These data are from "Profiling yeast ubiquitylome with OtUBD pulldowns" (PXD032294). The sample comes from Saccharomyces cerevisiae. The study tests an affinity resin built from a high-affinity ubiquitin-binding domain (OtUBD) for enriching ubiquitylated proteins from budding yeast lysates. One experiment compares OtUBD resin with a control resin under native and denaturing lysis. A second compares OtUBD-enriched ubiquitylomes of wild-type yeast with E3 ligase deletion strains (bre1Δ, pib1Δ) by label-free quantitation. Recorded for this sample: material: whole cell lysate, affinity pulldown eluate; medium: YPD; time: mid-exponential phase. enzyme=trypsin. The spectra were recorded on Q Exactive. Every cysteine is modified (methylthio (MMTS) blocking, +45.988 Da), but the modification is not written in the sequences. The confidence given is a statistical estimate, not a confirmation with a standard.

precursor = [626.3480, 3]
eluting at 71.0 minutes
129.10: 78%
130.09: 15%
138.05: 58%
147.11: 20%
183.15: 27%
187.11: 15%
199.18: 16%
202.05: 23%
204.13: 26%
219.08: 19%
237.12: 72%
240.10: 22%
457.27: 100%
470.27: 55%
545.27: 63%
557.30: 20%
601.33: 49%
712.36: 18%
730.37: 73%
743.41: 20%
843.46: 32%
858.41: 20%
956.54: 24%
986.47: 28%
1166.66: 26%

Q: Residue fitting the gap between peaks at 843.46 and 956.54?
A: Gap: 113.08 | Match: leucine or isoleucine (L/I) | Residue mass: 113.08

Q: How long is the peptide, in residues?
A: Residues: 18.

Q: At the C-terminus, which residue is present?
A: It is lysine (K).

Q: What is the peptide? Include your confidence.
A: AM(+15.99)QVHKPILLEGSPGVGK (firm, 99%)

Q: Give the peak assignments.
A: 147.11 -> y1; 204.13 -> y2; 457.27 -> y5; 601.33 -> y7; 730.37 -> y8; 843.46 -> y9; 956.54 -> y10; 1166.66 -> y12; 219.08 -> b2; 129.10 -> y1-H2O; 130.09 -> y1-NH3; 187.11 -> y2-NH3; 712.36 -> y8-H2O
Probable second peptide in the scan: TYQDWSPPTR, charge 2, m/z 625.79; its peaks: 470.27 -> y4; 557.30 -> y5; 858.41 -> y7; 986.47 -> y8